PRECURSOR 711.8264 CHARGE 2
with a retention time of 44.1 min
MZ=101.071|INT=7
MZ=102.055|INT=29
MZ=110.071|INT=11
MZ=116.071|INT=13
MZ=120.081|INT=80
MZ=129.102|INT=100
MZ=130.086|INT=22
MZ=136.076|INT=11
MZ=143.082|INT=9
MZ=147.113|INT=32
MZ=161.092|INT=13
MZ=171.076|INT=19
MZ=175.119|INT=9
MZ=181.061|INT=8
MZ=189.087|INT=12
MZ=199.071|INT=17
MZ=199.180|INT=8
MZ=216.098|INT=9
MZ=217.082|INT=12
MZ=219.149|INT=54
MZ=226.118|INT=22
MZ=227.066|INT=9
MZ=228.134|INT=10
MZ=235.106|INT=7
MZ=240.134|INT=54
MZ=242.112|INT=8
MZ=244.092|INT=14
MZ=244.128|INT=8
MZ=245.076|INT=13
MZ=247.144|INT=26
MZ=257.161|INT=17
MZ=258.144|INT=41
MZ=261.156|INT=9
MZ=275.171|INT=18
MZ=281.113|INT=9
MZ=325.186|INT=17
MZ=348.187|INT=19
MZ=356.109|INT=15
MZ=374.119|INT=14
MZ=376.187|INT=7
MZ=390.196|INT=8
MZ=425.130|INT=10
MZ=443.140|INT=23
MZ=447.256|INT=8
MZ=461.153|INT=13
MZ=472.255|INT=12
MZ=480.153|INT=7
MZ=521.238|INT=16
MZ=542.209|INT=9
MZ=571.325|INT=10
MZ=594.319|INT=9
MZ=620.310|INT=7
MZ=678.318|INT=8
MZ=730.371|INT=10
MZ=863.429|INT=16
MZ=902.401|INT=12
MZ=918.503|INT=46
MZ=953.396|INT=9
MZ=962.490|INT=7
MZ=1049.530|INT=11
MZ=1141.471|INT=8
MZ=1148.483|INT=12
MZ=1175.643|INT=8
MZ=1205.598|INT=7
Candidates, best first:
#1 [Formyl]-ESESVDKVMDQK (0.80)
Annotation: 101.071: immonium Q; 102.055: immonium E; 129.102: y1-H2O; 130.086: y1-NH3; 147.113: y1; 217.082: a2; 227.066: b2-H2O; 245.076: b2; 257.161: y2-H2O; 258.144: y2-NH3; 275.171: y2; 356.109: b3-H2O; 374.119: b3; 390.196: y3; 443.140: b4-H2O; 461.153: b4; 521.238: y4; 542.209: b5-H2O; 620.310: y5; 863.429: y7; 902.401: b8; 962.490: y8; 1049.530: y9; 1148.483: b10

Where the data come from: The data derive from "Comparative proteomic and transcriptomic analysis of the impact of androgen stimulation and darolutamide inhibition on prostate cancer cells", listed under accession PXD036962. In terms of species, the sample is from Homo sapiens. Sample details: strain: VCaP; material: prostate cancer cell line. The proteins had been digested by trypsin. MS/MS on Q Exactive Plus, fragmentation by HCD.